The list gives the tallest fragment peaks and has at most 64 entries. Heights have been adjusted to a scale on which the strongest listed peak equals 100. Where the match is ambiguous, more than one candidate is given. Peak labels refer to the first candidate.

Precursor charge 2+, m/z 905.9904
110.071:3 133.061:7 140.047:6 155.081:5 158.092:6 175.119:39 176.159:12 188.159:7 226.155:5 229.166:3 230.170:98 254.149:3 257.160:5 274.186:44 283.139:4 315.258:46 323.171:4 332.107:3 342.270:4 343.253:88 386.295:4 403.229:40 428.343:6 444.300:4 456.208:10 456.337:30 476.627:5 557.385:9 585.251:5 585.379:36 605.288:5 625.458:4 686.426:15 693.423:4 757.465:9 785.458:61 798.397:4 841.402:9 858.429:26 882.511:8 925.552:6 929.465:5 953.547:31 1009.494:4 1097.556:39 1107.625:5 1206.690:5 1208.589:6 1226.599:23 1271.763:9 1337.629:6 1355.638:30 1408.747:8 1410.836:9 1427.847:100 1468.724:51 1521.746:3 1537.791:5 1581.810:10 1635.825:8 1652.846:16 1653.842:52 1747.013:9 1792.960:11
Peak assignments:
  155.081 PG internal
  158.092 y1-NH3
  175.119 y1
  230.170 whole tag
  254.149 PGV internal
  257.160 y2-NH3
  274.186 y2
  315.258 a1
  323.171 PAPG internal
  332.107 SDE internal
  343.253 b1
  403.229 y3
  428.343 a2
  456.208 PGVSD internal
  456.337 b2
  557.385 a3
  585.251 PGVSDE internal
  585.379 b3
  605.288 y5
  757.465 a5
  785.458 b5
  841.402 y8-NH3
  858.429 y8
  882.511 b6
  925.552 a7
  929.465 y9
  953.547 b7
  1009.494 y10-NH3
  1097.556 y11
  1107.625 b9
  1206.690 b10
  1208.589 y12-H2O
  1226.599 y12
  1337.629 y13-H2O
  1355.638 y13
  1408.747 b12
  1468.724 y14
  1537.791 b13
Ranked matches:
1. (tmt)-IIEEAPAPGVSDEVR 99%
Mods: a TMT 6/10/11-plex tag on the N-terminus
Theoretical neutral mass: 1809.9675 Da
Error: -0.7 ppm
Matched intensity: 72%
Cleavages seen: 12 of 14
Observed mass: 1809.966 Da
Residues the ladder does not order: P8-G9, S11-D12

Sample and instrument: In terms of species, the sample is from Nematostella vectensis. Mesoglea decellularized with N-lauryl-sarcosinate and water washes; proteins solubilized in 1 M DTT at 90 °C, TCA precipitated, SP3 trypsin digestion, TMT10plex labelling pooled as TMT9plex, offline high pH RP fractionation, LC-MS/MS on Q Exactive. Recorded for this sample: material: decellularized mesoglea (extracellular matrix). Digestion of the proteins employed trypsin. Mass spectrometer: Q Exactive.